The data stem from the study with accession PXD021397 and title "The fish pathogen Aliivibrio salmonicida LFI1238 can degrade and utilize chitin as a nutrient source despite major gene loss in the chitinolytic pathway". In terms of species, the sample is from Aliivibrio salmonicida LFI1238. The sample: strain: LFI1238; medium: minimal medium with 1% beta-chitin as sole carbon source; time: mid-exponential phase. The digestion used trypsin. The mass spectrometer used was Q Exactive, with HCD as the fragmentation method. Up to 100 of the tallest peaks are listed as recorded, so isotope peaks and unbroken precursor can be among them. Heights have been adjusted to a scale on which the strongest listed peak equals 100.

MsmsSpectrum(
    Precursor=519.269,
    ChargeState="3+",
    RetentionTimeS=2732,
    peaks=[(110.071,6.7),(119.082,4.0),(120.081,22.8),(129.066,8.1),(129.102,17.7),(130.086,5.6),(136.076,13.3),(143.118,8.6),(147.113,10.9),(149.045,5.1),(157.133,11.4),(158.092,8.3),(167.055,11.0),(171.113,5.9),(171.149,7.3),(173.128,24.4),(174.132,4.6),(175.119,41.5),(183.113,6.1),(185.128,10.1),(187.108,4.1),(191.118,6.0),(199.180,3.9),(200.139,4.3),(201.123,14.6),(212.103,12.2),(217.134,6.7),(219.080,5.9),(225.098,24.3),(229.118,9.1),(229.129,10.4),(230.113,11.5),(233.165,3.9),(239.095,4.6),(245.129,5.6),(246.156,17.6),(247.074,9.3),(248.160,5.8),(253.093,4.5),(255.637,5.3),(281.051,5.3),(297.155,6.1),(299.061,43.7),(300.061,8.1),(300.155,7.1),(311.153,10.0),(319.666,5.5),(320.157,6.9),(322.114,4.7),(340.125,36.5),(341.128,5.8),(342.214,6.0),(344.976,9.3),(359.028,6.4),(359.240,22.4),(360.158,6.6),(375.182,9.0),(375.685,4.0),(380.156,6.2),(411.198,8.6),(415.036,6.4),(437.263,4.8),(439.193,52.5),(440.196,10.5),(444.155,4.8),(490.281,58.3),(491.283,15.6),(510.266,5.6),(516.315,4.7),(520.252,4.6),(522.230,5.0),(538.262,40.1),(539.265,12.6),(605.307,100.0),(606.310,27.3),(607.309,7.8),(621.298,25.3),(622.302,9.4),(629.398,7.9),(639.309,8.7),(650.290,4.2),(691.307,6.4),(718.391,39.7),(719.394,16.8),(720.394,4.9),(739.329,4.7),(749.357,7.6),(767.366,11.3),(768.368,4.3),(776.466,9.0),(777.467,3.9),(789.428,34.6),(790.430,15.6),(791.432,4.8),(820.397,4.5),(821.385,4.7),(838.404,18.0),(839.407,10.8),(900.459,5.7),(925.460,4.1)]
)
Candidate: SHDVVTQALDMLAR
Match probability: 99%
PTMs: none
Calculated mass: 1554.7824 Da
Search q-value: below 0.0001
Measured neutral mass: 1554.785 Da
Order not shown by the fragments: S1-H2
Fragment assignments: y(5) 605.307; y(4) 490.281; b(4) 439.193; y(1) 175.119; b(5) 538.262; y(6) 718.391; b(3) 340.125; y(7) 789.428; y(5) isotope 606.310; b(6)-H2O 621.298; int. VT-CO 173.128; b(2) 225.098; y(3) 359.240; b(8) 838.404; y(2) 246.156; y(6) isotope 719.394; y(4) isotope 491.283; y(7) isotope 790.430; int. VT 201.123; b(5) isotope 539.265; int. TQ-H2O 212.103; int. TQ 230.113; int. AL-CO 157.133; b(7) 767.366; b(8) isotope 839.407; b(4) isotope 440.196; y(2)-NH3 229.129; int. AL 185.128; b(6)-H2O^2 311.153; b(6)-H2O isotope 622.302; int. DM 247.074; int. LD 229.118; b(7)-H2O^2 375.182; b(6) 639.309; a(4) 411.198; y(1)-NH3 158.092; y(5) 2nd isotope 607.309; b(7)-H2O 749.357; int. ALD 300.155; b(6)^2 320.157; int. ML-CO 217.134; imm. H 110.071; int. LDM 360.158; int. VT-H2O 183.113; y(3)-NH3 342.214; int. DM-CO 219.080; b(3) isotope 341.128; y(8)-NH3 900.459; a(5) 510.266; int. ML 245.129; y(6) 2nd isotope 720.394; y(7) 2nd isotope 791.432; b(8)-NH3 821.385; b(3)-H2O 322.114; int. VT-CO isotope 174.132; int. HD 253.093; b(8)-H2O 820.397; b(7) isotope 768.368; b(7)-H2O^2 isotope 375.685